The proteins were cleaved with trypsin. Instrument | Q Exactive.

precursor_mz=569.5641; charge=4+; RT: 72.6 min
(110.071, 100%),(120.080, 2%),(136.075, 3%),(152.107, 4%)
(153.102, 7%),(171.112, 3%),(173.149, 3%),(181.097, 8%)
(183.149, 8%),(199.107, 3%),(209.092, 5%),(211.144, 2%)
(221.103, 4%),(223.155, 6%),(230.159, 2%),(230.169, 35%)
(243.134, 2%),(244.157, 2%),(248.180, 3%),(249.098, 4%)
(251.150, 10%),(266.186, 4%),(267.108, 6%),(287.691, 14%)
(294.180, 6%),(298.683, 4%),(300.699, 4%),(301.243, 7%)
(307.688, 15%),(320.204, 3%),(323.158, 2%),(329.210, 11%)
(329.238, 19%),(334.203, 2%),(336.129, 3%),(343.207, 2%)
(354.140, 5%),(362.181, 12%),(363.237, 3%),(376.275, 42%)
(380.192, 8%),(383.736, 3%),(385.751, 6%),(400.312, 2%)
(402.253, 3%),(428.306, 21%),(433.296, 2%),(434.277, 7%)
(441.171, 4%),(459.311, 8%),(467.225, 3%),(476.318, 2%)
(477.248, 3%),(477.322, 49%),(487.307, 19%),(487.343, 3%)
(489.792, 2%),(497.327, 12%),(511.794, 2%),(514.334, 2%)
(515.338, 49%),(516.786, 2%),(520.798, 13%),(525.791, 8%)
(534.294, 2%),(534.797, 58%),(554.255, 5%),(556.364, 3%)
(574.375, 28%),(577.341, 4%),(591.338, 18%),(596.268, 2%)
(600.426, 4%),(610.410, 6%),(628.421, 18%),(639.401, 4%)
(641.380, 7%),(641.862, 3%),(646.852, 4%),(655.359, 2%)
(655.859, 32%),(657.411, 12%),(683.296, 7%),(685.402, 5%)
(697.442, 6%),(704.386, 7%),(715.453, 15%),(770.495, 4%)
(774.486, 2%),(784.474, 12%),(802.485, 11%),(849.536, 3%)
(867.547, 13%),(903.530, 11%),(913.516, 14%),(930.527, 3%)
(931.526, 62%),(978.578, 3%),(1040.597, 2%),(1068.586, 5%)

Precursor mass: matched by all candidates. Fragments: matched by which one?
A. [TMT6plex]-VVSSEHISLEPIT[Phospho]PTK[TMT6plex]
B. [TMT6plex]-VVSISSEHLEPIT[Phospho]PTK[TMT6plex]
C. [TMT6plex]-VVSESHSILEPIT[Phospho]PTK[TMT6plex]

Candidate B, [TMT6plex]-VVSISSEHLEPIT[Phospho]PTK[TMT6plex]. Tally of matched b and y ions: 12 for A, 16 for B and 12 for C.

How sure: confident, 99%
Annotated peaks: y1+ 376.275, y2+ 477.322, y3+ 574.375, y3++ 287.691, b1+ 329.238, b2+ 428.306, b3+ 515.338, b4+ 628.421, b5+ 715.453, b6+ 802.485, b7+ 931.526, b8+ 1068.586, b8++ 534.797, b9++ 591.338, b10++ 655.859, b11++ 704.386, y2-H2O+ 459.311, y2-H2O++ 230.159, y3-H2O+ 556.364, y4-H3PO4+ 657.411, y4-H3PO4++ 329.210, y5-H3PO4+ 770.495, y5-H3PO4++ 385.751, y6-H3PO4+ 867.547, y6-H3PO4++ 434.277, b3-H2O+ 497.327, b4-H2O+ 610.410, b5-H2O+ 697.442, b6-H2O+ 784.474, b7-H2O+ 913.516, b8-H2O++ 525.791, b10-H2O++ 646.852, a1+ 301.243, a2+ 400.312, a3+ 487.343, a4+ 600.426, a6+ 774.486, a7+ 903.530, a8+ 1040.597, internal PT-CO 171.112, internal PT-H2O 181.097, internal PI-CO 183.149, internal PT 199.107, internal PI 211.144, internal HL-CO 223.155, internal LE 243.134, internal EH-H2O 249.098, internal HL 251.150, internal EH 267.108, internal SEH-H2O 336.129, internal SEH 354.140, internal EHL-H2O 362.181, internal EHL 380.192, internal SSEH 441.171, internal SEHL 467.225, imm H 110.071, whole tag 230.169